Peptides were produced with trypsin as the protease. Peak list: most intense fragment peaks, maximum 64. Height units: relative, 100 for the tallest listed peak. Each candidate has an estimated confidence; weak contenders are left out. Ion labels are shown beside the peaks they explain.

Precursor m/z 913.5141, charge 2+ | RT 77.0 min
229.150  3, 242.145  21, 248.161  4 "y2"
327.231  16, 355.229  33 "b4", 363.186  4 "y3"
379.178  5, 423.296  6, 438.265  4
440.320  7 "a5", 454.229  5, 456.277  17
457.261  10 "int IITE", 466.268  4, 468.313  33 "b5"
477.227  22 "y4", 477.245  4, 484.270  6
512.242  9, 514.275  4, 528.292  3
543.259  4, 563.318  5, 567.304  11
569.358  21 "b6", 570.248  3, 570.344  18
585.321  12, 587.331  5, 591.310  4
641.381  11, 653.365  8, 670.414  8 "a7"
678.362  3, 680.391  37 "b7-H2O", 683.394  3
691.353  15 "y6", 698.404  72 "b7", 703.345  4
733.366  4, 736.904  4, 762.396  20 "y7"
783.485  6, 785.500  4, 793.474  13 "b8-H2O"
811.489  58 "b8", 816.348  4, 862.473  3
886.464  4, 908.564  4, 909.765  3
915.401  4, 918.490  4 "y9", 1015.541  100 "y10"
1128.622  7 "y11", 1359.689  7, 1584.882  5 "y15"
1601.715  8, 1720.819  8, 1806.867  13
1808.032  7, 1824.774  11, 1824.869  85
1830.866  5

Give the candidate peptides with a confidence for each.
GLAIITEIPGVATINDTK
Match confidence: almost certain
Also possible: none close

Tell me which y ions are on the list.
y2, y3, y4, y6, y7, y9, y10, y11 and y15.

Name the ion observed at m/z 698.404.
m/z 698.404: b7, the first 7 residues (GLAIITE), charge 1+.

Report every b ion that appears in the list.
b4, b5, b6, b7 and b8.

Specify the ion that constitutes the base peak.
The ion y10 accounts for m/z 1015.541: the last 10 residues (PGVATINDTK), charge 1+.